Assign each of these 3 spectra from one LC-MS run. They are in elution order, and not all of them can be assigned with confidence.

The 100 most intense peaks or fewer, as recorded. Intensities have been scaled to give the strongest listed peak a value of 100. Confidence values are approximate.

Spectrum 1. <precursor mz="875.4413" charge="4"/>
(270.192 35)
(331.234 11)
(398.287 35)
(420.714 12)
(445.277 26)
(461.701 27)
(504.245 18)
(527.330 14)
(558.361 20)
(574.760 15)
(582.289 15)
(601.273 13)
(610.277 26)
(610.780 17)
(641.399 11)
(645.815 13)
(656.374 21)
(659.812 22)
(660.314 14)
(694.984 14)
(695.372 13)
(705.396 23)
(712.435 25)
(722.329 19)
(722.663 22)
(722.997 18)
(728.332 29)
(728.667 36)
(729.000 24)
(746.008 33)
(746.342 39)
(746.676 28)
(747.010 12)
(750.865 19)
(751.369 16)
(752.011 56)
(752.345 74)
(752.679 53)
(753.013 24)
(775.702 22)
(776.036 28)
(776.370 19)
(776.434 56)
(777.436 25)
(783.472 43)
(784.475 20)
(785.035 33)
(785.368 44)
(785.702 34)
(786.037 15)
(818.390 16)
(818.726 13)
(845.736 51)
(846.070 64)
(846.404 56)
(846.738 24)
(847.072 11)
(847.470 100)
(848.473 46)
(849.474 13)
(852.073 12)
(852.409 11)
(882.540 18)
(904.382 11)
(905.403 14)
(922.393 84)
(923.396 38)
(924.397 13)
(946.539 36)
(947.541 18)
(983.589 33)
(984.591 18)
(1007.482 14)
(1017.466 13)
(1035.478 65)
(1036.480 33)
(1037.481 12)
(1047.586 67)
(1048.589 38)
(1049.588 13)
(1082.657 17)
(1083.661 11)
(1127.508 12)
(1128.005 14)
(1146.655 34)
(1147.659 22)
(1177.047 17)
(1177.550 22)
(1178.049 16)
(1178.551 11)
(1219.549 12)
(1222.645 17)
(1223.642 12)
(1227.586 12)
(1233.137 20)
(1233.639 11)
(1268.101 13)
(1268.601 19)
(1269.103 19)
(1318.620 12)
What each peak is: 331.234 y(3) | 445.277 y(4) | 558.361 y(5) | 705.396 y(6) | 776.434 y(7) | 847.470 y(8) | 946.539 y(9) | 1047.586 y(10) | 1146.655 y(11) | 270.192 b(2) | 398.287 b(3) | 527.330 b(4) | 656.374 b(5) | 922.393 b(7) | 461.701 b(7)^2 | 1035.478 b(8) | 728.332 b(18)^3 | 1127.508 b(19)^2 | 752.011 b(19)^3 | 1177.047 b(20)^2 | 785.035 b(20)^3 | 641.399 y(6)-64 | 712.435 y(7)-64 | 783.472 y(8)-64 | 882.540 y(9)-64 | 983.589 y(10)-64 | 1082.657 y(11)-64 | 904.382 b(7)-18 | 1017.466 b(8)-18 | 1268.101 b(22)-18^2 | 1007.482 a(8) | 728.667 b(18)^3 13C | 729.000 b(18)^3 13C2 | 752.345 b(19)^3 13C | 752.679 b(19)^3 13C2 | 753.013 b(19)^3 13C3 | 777.436 y(7) 13C | 784.475 y(8)-64 13C | 785.368 b(20)^3 13C | 785.702 b(20)^3 13C2 | 786.037 b(20)^3 13C3 | 848.473 y(8) 13C | 849.474 y(8) 13C2 | 923.396 b(7) 13C | 924.397 b(7) 13C2 | 947.541 y(9) 13C | 984.591 y(10)-64 13C | 1036.480 b(8) 13C | 1037.481 b(8) 13C2 | 1048.589 y(10) 13C | 1049.588 y(10) 13C2 | 1083.661 y(11)-64 13C | 1128.005 b(19)^2 13C | 1147.659 y(11) 13C | 1177.550 b(20)^2 13C | 1178.049 b(20)^2 13C2 | 1178.551 b(20)^2 13C3 | 1268.601 b(22)-18^2 13C | 1269.103 b(22)-18^2 13C2
Rank 1: RLKEEC[Trioxidation]DIPIFHDDQHGTAVVTVAAM[Oxidation]INALK
Match probability: 90%

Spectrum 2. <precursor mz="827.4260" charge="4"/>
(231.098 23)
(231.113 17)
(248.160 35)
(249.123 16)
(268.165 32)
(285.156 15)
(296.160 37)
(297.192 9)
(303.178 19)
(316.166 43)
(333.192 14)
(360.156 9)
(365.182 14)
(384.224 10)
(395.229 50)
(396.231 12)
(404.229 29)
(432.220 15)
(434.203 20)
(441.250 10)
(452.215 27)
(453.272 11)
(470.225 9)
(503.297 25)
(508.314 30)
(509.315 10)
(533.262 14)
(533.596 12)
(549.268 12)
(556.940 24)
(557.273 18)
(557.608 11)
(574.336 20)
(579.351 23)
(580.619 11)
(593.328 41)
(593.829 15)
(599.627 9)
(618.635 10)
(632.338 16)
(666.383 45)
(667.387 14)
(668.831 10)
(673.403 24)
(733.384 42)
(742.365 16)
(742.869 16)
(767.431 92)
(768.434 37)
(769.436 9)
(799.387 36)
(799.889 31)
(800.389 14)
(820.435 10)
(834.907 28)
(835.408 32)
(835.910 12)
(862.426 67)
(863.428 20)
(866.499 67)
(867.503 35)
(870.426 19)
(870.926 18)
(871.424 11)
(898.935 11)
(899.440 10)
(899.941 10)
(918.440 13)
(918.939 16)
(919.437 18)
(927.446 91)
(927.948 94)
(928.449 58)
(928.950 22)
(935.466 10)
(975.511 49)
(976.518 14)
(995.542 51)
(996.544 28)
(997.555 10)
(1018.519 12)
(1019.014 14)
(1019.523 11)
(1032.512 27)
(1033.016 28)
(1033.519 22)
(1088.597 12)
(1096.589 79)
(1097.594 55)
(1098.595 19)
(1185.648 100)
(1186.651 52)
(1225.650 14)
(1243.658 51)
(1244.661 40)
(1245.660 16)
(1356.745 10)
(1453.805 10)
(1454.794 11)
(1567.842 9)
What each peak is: 248.160 y(2) | 395.229 y(3) | 508.314 y(4) | 579.351 y(5) | 666.383 y(6) | 767.431 y(7) | 866.499 y(8) | 995.542 y(9) | 1096.589 y(10) | 1243.658 y(11) | 1356.745 y(12) | 1453.805 y(13) | 1567.842 y(15) | 333.192 b(2) | 404.229 b(3) | 503.297 b(4) | 574.336 b(5) | 673.403 b(6) | 820.435 b(7) | 935.466 b(8) | 668.831 b(12)^2 | 742.365 b(13)^2 | 799.387 b(14)^2 | 533.262 b(14)^3 | 834.907 b(15)^2 | 556.940 b(15)^3 | 870.426 b(16)^2 | 580.619 b(16)^3 | 898.935 b(17)^2 | 599.627 b(17)^3 | 927.446 b(18)^2 | 618.635 b(18)^3 | 1032.512 b(20)^2 | 1225.650 y(11)-18 | 316.166 b(2)-17 | 918.440 b(8)-17 | 918.939 b(18)-17^2 | 231.098 int. TE | 231.113 int. FT-18 | 249.123 int. FT | 268.165 int. GPL | 396.231 y(3) 13C | 509.315 y(4) 13C | 533.596 b(14)^3 13C | 557.273 b(15)^3 13C | 557.608 b(15)^3 13C2 | 667.387 y(6) 13C | 742.869 b(13)^2 13C | 768.434 y(7) 13C | 769.436 y(7) 13C2 | 799.889 b(14)^2 13C | 800.389 b(14)^2 13C2 | 835.408 b(15)^2 13C | 835.910 b(15)^2 13C2 | 867.503 y(8) 13C | 870.926 b(16)^2 13C | 871.424 b(16)^2 13C2 | 899.440 b(17)^2 13C | 899.941 b(17)^2 13C2 | 919.437 b(18)-17^2 13C | 927.948 b(18)^2 13C | 928.449 b(18)^2 13C2 | 928.950 b(18)^2 13C3 | 996.544 y(9) 13C | 997.555 y(9) 13C2 | 1033.016 b(20)^2 13C | 1033.519 b(20)^2 13C2 | 1097.594 y(10) 13C | 1098.595 y(10) 13C2 | 1244.661 y(11) 13C | 1245.660 y(11) 13C2
Rank 1: FK[Carbamidomethyl]AVAVM[Oxidation]DKADSFNAAGGPLFTEVTSALFTK
Match probability: 50%
Alternative assignments: [Carbamidomethyl]-FKAVAVM[Oxidation]DKADSFNAAGGPLFTEVTSALFTK, 20%
The site of the modification is ambiguous.

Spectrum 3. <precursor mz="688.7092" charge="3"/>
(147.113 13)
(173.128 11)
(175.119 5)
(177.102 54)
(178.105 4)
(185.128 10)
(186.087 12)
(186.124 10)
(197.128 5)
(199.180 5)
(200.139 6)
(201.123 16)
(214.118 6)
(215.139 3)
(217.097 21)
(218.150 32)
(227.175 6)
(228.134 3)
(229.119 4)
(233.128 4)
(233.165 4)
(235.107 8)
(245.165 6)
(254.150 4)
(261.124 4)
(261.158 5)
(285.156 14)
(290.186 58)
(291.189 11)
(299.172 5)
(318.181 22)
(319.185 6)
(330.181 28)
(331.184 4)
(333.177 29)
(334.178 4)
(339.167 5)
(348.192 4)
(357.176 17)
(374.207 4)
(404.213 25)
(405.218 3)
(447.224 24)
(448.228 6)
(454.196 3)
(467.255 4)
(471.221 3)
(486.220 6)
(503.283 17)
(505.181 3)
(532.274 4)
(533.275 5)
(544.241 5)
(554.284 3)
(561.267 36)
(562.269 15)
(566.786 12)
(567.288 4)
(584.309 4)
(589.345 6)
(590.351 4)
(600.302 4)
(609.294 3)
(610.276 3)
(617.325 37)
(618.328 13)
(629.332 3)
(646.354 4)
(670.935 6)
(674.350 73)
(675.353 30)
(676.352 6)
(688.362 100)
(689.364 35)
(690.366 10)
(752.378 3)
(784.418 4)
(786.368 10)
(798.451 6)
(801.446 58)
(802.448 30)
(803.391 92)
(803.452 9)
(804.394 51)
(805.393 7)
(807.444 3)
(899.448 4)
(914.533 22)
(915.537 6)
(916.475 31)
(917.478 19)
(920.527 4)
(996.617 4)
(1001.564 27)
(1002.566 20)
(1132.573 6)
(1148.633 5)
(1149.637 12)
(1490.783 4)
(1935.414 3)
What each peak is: 147.113 y(1) | 218.150 y(2) | 333.177 y(3) | 404.213 y(4) | 503.283 y(5) | 617.325 y(6) | 801.446 y(8) | 914.533 y(9) | 1001.564 y(10) | 1148.633 y(11) | 318.181 b(2) | 447.224 b(3) | 561.267 b(4) | 674.350 b(5) | 803.391 b(6) | 916.475 b(7) | 200.139 y(2)-18 | 201.123 y(2)-17 | 600.302 y(6)-17 | 784.418 y(8)-17 | 544.241 b(4)-17 | 786.368 b(6)-17 | 899.448 b(7)-17 | 1132.573 b(9)-18 | 177.102 a(1) | 290.186 a(2) | 533.275 a(4) | 646.354 a(5) | 185.128 int. LA | 186.087 int. AN | 186.124 int. NV-28 | 199.180 int. LL-28 | 214.118 int. NV | 217.097 int. FS-18 | 227.175 int. LL | 228.134 int. NL | 233.165 int. IF-28 | 235.107 int. FS | 261.158 int. IF | 285.156 int. ANV | 299.172 int. LAN | 330.181 int. IFS-18 | 339.167 int. IEN-18 | 348.192 int. IFS | 357.176 int. IEN | 486.220 int. ENLE | 178.105 a(1) 13C | 291.189 a(2) 13C | 319.185 b(2) 13C | 331.184 int. IFS-18 13C | 334.178 y(3) 13C | 405.218 y(4) 13C | 448.228 b(3) 13C | 562.269 b(4) 13C | 618.328 y(6) 13C | 675.353 b(5) 13C | 676.352 b(5) 13C2 | 802.448 y(8) 13C | 803.452 y(8) 13C2 | 804.394 b(6) 13C | 805.393 b(6) 13C2 | 915.537 y(9) 13C | 917.478 b(7) 13C | 1002.566 y(10) 13C
Rank 1: [Carbamidomethyl]-FIENLEIFSLLANVADAK
Match probability: 70%

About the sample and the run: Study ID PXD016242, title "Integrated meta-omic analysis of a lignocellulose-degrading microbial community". A cellulose-degrading, methane-producing microbial consortium (SEM1b) enriched from a biogas reactor was grown on spruce cellulose and sampled over its life cycle at eight time points in triplicate flasks. Metaproteomics, with metatranscriptomics and metabolomics, was used to estimate absolute protein and RNA levels and protein-to-RNA ratios per population over time. Experimental condition: organism: SEM1b microbial consortium (Ruminiclostridium thermocellum, Coprothermobacter proteolyticus, Methanothermobacter thermautotrophicus and others); material: cells from culture; medium: spruce cellulose medium; time: 23 h. Digestion: trypsin. Note that the data were acquired on Q Exactive with HCD fragmentation.